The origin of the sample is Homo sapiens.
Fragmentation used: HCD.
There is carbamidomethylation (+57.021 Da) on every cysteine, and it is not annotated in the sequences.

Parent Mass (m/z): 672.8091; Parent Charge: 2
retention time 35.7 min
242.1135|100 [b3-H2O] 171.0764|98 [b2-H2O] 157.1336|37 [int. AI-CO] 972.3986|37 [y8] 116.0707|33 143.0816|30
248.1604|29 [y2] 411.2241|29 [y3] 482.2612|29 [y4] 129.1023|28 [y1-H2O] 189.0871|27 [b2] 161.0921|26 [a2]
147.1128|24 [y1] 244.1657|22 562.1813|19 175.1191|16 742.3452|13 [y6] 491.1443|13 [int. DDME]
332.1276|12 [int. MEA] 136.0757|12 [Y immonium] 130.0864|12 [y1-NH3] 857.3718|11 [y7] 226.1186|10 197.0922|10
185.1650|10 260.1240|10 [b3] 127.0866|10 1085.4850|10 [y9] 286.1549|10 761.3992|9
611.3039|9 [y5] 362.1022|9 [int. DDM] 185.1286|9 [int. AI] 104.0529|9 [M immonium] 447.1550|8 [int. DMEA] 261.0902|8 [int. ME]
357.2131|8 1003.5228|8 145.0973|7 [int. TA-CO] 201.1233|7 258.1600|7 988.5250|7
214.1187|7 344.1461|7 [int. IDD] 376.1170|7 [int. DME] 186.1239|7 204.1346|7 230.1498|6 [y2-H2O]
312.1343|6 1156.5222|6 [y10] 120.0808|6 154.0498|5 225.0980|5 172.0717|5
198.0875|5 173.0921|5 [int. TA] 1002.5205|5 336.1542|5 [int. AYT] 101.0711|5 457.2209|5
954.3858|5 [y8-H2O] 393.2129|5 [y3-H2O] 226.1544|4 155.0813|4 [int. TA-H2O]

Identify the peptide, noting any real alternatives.
1. STAIDDMEAYTK - 90%